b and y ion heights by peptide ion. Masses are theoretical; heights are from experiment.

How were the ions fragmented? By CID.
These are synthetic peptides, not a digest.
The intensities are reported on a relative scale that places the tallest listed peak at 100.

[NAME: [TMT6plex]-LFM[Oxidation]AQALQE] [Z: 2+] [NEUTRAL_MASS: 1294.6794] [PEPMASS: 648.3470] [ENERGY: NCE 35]
Ion m/z | INTENSITY [%] | ion
1020.575 | 100 | b7
907.491 | 79 | b6
836.454 | 40 | b5
276.119 | 28 | y2
460.240 | 13 | y4
389.203 | 11 | y3
588.299 | 8 | y5
637.358 | 8 | b3
708.395 | 8 | b4
490.323 | 6 | b2
343.254 | 2 | b1
659.336 | 2 | y6
806.371 | 2 | y7
953.440 | 2 | y8
1148.634 | 2 | b8
END

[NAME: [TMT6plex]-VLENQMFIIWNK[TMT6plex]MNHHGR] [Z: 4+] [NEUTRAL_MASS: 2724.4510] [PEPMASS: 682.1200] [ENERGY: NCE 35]
Ion m/z | INTENSITY [%] | ion
891.483 | 100 | y12++
761.407 | 90 | y10++
817.949 | 78 | y11++
704.865 | 76 | y9++
944.507 | 47 | b6
813.467 | 45 | b5
957.003 | 31 | y13++
611.825 | 24 | y8++
571.365 | 21 | b3
594.658 | 21 | y12+++
376.174 | 19 | y6++
554.803 | 19 | y7++
442.323 | 17 | b2
620.301 | 17 | y5
638.338 | 17 | y13+++
507.940 | 16 | y10+++
470.245 | 10 | y9+++
1091.576 | 10 | b7
545.635 | 9 | y11+++
851.120 | 9 | b17+++
719.038 | 7 | y15+++
751.342 | 7 | y6
786.427 | 7 | b15+++
1204.660 | 7 | b8
329.239 | 5 | b1
506.258 | 5 | y4
832.113 | 5 | b16+++
369.199 | 3 | y3
370.205 | 3 | y7+++
408.219 | 3 | y8+++
685.408 | 3 | b4
1110.607 | 3 | b14++
1317.744 | 3 | b9
988.066 | 2 | b12++
1021.032 | 2 | y14++
1053.586 | 2 | b13++
END

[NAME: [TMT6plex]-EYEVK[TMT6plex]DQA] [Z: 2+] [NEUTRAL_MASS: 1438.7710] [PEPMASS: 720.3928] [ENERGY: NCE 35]
Ion m/z | INTENSITY [%] | ion
611.840 | 100 | b6++
675.869 | 32 | b7++
651.319 | 13 | b3
554.326 | 12 | b5++
1081.573 | 11 | y7
690.398 | 9 | y4
789.467 | 9 | y5
359.213 | 7 | b1
918.509 | 6 | y6
750.387 | 4 | b4
522.276 | 3 | b2
END

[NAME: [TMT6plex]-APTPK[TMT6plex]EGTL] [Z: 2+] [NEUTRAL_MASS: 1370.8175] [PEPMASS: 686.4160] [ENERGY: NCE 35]
Ion m/z | INTENSITY [%] | ion
1071.625 | 100 | y8
541.834 | 46 | b6++
301.207 | 44 | b1
873.524 | 34 | y6
620.869 | 18 | b8++
536.316 | 13 | y8++
499.308 | 11 | b3
570.345 | 10 | b7++
437.266 | 9 | y6++
477.313 | 9 | b5++
974.572 | 3 | y7
398.260 | 2 | b2
776.472 | 2 | y5
END

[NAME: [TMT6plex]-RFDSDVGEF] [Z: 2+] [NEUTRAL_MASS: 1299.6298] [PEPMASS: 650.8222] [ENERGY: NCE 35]
Ion m/z | INTENSITY [%] | ion
425.716 | 100 | b5++
568.283 | 85 | b8++
503.761 | 14 | b7++
475.251 | 11 | b6++
850.426 | 11 | b5
949.494 | 5 | b6
1006.516 | 4 | b7
1135.558 | 4 | b8
386.271 | 3 | b1
451.219 | 3 | y4
368.203 | 2 | b4++
533.340 | 1 | b2
END

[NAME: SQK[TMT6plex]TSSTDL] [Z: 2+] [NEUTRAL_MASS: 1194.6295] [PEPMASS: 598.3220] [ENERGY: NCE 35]
Ion m/z | INTENSITY [%] | ion
532.775 | 100 | b8++
573.356 | 23 | b3
761.435 | 21 | b5
674.403 | 19 | b4
848.468 | 16 | b6
475.261 | 14 | b7++
623.288 | 13 | y6
980.546 | 13 | y7
522.241 | 9 | y5
435.209 | 7 | y4
949.515 | 7 | b7
247.129 | 6 | y2
348.177 | 6 | y3
216.098 | 4 | b2
424.737 | 4 | b6++
554.806 | 4 | y8++
381.221 | 2 | b5++
490.777 | 1 | y7++
END

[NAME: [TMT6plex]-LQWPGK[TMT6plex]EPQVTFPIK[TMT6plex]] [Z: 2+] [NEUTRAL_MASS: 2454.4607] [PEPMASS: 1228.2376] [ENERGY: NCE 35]
Ion m/z | INTENSITY [%] | ion
586.413 | 100 | y3
1297.767 | 85 | b7
1158.708 | 82 | y8
1799.083 | 68 | y12
1870.063 | 59 | b12
900.045 | 42 | y12++
657.392 | 37 | b3
1168.724 | 32 | b6
471.313 | 31 | b2
733.481 | 31 | y4
834.529 | 28 | y5
1621.947 | 28 | b10
935.535 | 24 | b12++
1040.603 | 23 | b14++
1722.994 | 22 | b11
993.085 | 20 | y13++
376.276 | 19 | y1
1287.751 | 18 | y9
811.466 | 15 | b5
1522.878 | 15 | b9
862.001 | 14 | b11++
1057.114 | 13 | y14++
933.597 | 9 | y6
1702.030 | 9 | y11
1985.162 | 8 | y13
761.943 | 7 | b9++
984.061 | 6 | b13++
649.387 | 4 | b7++
851.519 | 4 | y11++
489.360 | 3 | y2
1394.820 | 3 | b8
1645.009 | 3 | y10
697.913 | 2 | b8++
754.445 | 2 | b4
823.008 | 2 | y10++
1061.656 | 2 | y7
343.254 | 1 | b1
1967.115 | 1 | b13
END

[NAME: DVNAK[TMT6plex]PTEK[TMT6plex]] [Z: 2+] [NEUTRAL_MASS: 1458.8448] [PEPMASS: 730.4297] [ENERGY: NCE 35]
Ion m/z | INTENSITY [%] | ion
672.916 | 100 | y8++
703.419 | 71 | y4
757.441 | 35 | b5
623.382 | 26 | y7++
376.276 | 20 | y1
566.361 | 20 | y6++
530.842 | 12 | y5++
1084.584 | 8 | b8
542.795 | 5 | b8++
606.366 | 4 | y3
1060.677 | 4 | y5
505.318 | 3 | y2
400.183 | 2 | b4
329.146 | 1 | b3
478.274 | 1 | b7++
955.541 | 1 | b7
1245.757 | 1 | y7
END

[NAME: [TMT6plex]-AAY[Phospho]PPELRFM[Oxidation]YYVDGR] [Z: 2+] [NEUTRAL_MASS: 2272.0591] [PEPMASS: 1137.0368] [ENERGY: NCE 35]
Ion m/z | INTENSITY [%] | ion
1066.466 | 100 | y8
615.274 | 67 | b3
938.422 | 55 | b6
1658.800 | 30 | y13
1051.506 | 29 | b7
963.957 | 28 | b13++
1021.470 | 22 | b14++
1049.981 | 20 | b15++
986.937 | 19 | y15++
919.398 | 16 | y7
1335.651 | 14 | y10
372.244 | 12 | b2
829.903 | 12 | y13++
772.362 | 9 | y6
609.299 | 8 | y5
951.418 | 8 | y14++
1207.607 | 6 | b8
1354.676 | 6 | b9
1501.711 | 6 | b10
712.327 | 5 | b4
1664.775 | 5 | b11
1827.838 | 5 | b12
781.377 | 4 | y12++
1561.747 | 4 | y12
446.236 | 3 | y4
611.787 | 3 | y9++
668.329 | 3 | y10++
809.380 | 3 | b5
832.891 | 3 | b11++
914.423 | 3 | b12++
1222.567 | 3 | y9
1926.906 | 3 | b13
347.167 | 2 | y3
732.851 | 2 | y11++
751.359 | 2 | b10++
1972.866 | 2 | y15
533.737 | 1 | y8++
1464.694 | 1 | y11
END

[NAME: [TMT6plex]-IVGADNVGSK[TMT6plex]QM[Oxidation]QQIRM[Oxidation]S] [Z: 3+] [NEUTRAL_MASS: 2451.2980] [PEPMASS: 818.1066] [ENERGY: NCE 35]
Ion m/z | INTENSITY [%] | ion
685.408 | 100 | b5
884.456 | 75 | y13++
1055.533 | 50 | y17++
799.451 | 25 | b6
1022.567 | 25 | b15++
END